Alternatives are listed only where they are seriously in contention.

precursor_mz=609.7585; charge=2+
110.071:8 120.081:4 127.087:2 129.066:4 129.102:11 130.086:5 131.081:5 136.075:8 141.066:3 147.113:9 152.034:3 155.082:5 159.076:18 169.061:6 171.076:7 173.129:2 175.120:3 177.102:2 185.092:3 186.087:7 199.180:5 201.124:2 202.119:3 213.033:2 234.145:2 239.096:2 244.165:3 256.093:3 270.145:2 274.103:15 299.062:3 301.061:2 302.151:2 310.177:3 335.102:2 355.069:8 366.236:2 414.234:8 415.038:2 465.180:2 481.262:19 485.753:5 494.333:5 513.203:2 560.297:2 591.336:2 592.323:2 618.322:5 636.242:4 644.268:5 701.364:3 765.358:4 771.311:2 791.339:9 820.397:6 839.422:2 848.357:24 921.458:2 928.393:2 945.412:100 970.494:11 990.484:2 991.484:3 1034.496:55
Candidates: {"TGDPGFM(+31.99)GNYK": "85%"}
Calculated mass: 1217.5023 Da; Mass error: +0.1 ppm; Matched intensity: 52%; Bond coverage: 7 of 10; From protein: Beta-crystallin B1 (crybb1, Q6DGZ8); Taxon: Danio rerio
Peak assignments: {"imm(F)": 120.081, "internal-PG-CO": 127.087, "y1-H2O": 129.102, "y1-NH3": 130.086, "a2": 131.081, "imm(Y)": 136.075, "b2-H2O": 141.066, "y1": 147.113, "internal-PG": 155.082, "b2": 159.076, "b3-H2O": 256.093, "b3": 274.103, "internal-PGF": 302.151, "y2": 310.177, "internal-M(+31.99)GN": 335.102, "internal-PGFM(+31.99)": 465.180, "internal-PGFM(+31.99)GN": 636.242, "y5": 644.268, "y6": 791.339, "y7": 848.357, "y8-NH3": 928.393, "y8": 945.412}

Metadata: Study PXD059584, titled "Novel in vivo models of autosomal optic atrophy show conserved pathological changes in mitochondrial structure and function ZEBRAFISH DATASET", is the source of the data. Source species: Danio rerio. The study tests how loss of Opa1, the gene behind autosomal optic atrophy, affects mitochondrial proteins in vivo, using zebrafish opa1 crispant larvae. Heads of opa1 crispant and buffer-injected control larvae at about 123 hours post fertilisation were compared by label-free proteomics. Experimental condition: material: larval heads. Proteins were cut into peptides with trypsin. Instrument: Q Exactive. These are deconvoluted peaks, so an ion of higher charge, the precursor included, can appear at its 1+ m/z.